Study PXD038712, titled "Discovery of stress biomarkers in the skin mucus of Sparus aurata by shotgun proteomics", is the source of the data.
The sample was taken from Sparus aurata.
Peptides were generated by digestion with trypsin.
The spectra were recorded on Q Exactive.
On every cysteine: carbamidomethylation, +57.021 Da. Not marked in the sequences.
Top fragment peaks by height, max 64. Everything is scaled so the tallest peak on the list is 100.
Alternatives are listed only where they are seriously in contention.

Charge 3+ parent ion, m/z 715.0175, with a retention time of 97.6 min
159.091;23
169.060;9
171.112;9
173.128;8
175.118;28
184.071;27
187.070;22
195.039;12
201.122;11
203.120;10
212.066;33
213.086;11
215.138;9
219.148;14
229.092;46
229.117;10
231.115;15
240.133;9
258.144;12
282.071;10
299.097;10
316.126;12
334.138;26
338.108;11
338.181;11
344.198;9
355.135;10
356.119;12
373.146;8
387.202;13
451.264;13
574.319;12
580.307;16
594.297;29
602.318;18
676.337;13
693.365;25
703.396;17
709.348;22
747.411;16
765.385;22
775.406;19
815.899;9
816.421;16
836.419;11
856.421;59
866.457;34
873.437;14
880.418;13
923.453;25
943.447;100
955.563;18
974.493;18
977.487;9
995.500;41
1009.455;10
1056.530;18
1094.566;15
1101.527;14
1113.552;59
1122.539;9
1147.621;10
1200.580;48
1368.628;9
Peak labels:
m/z 175.118: y1+
m/z 594.297: y4+
m/z 693.365: y5+
m/z 856.421: y6+
m/z 1368.628: y11+
m/z 676.337: b5+
m/z 775.406: b6+
m/z 1101.527: b10+
m/z 747.411: a6+
m/z 159.091: W immonium
Candidates, best first:
* YREVQVPDGGWYVYQQR, 90%
Mods: none; Calculated monoisotopic mass: 2142.0283 Da; Precursor mass error: +1.1 ppm; Share of listed intensity explained: 19%; Species: Sparus aurata; Observed mass: 2142.031 Da; Stretches of unproven order: Y1-Q5, P7-G10, Y14-Q16